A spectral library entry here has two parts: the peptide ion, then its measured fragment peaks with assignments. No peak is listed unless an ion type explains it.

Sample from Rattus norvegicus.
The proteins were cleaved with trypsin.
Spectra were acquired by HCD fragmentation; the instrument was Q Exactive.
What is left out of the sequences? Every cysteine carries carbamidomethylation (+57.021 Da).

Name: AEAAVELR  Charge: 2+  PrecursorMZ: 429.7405
158.093 / 17.4 y1-17
173.092 / 69.9 a2
175.119 / 76.7 y1
201.087 / 58.2 b2
272.125 / 19.5 b3
288.203 / 100.0 y2
417.246 / 18.3 y3
516.314 / 28.2 y4
587.352 / 35.4 y5
658.388 / 86.7 y6
Assignment confidence: probable, 90%

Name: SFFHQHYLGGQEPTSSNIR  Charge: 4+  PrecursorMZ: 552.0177
175.119 / 60.5 y1
207.113 / 95.8 a2
235.109 / 23.5 b2
243.109 / 15.5 int GGQ
288.205 / 18.9 y2
402.248 / 18.1 y3
489.276 / 37.3 y4
576.308 / 100.0 y5
647.288 / 14.0 b5
677.351 / 49.6 y6
756.400 / 70.2 y7-18
757.393 / 22.9 y7-17
774.406 / 39.6 y7
784.353 / 40.7 b6
885.437 / 15.2 y8-18
947.416 / 16.0 b7
Assignment confidence: secure, 99%